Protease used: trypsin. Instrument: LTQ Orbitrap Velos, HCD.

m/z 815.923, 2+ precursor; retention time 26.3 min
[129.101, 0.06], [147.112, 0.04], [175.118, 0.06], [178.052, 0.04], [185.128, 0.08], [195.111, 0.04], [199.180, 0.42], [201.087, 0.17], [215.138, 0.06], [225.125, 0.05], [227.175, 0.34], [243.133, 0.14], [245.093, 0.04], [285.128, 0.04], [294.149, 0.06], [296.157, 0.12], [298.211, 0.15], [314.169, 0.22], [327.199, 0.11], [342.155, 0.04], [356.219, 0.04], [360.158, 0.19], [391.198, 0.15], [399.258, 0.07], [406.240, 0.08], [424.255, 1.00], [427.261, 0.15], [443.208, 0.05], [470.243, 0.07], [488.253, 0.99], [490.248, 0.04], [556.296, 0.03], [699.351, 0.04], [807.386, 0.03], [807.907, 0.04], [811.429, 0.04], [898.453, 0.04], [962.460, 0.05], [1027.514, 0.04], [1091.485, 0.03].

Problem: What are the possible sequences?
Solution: IIAELESGGSSVPPM(+15.99)K
Est. probability: 99%
Runners-up: none

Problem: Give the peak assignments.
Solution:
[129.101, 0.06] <y1-H2O>, [147.112, 0.04] <y1>, [175.118, 0.06] <?>, [178.052, 0.04] <?>, [185.128, 0.08] <int IA>, [195.111, 0.04] <int PP>, [199.180, 0.42] <a2>, [201.087, 0.17] <int AE>, [215.138, 0.06] <int EL-CO>, [225.125, 0.05] <int EL-H2O>, [227.175, 0.34] <b2>, [243.133, 0.14] <int EL>, [245.093, 0.04] <int PM(+15.99)>, [285.128, 0.04] <?>, [294.149, 0.06] <y2>, [296.157, 0.12] <int IAE-H2O>, [298.211, 0.15] <b3>, [314.169, 0.22] <int IAE>, [327.199, 0.11] <y3-CH4SO>, [342.155, 0.04] <?>, [356.219, 0.04] <?>, [360.158, 0.19] <?>, [391.198, 0.15] <y3>, [399.258, 0.07] <a4>, [406.240, 0.08] <?>, [424.255, 1.00] <y4-CH4SO>, [427.261, 0.15] <b4>, [443.208, 0.05] <?>, [470.243, 0.07] <y4-H2O>, [488.253, 0.99] <y4>, [490.248, 0.04] <?>, [556.296, 0.03] <?>, [699.351, 0.04] <?>, [807.386, 0.03] <?>, [807.907, 0.04] <?>, [811.429, 0.04] <y9-CH4SO>, [898.453, 0.04] <y10-CH4SO>, [962.460, 0.05] <y10>, [1027.514, 0.04] <?>, [1091.485, 0.03] <y11>.

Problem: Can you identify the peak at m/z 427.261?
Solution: You are looking at b4 at m/z 427.261, which corresponds to the first 4 residues (IIAE), charge 1+.

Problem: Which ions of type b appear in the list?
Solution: b2, b3 and b4.